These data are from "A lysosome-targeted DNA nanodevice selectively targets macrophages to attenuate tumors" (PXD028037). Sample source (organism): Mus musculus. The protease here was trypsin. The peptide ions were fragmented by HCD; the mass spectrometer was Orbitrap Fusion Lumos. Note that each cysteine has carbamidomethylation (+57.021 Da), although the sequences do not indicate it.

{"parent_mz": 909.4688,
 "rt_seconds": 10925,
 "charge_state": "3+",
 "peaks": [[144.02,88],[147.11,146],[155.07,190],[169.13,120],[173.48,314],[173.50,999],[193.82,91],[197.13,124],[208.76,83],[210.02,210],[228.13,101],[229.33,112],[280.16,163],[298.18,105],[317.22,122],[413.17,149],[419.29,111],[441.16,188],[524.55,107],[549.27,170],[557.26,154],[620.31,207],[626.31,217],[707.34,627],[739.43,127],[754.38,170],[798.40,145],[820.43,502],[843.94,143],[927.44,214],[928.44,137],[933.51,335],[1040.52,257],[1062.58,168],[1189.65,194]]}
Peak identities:
- 147.11: y1
- 549.27: y4
- 620.31: y5
- 707.34: y6
- 820.43: y7
- 933.51: y8
- 843.94: y15^2+
- 557.26: b5
- 798.40: b7
- 927.44: b8
- 1040.52: b9
- 441.16: b4-NH3
- 169.13: int PV-CO
- 197.13: int PV
- 280.16: int PVT-H2O
- 298.18: int PVT
- 626.31: int PVTEAQ
Rank 1: QDDVVQLELPVTEAQQLLSACIEK
Reliability: probable, 90%
Close rivals: nothing close
Precursor mass error: +0.1 ppm
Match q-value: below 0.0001
Organism: Mus musculus
Neutral mass: 2725.385 Da
Stretches of unproven order: Q1-V5, Q6-L7, P10-Q16, C21-E23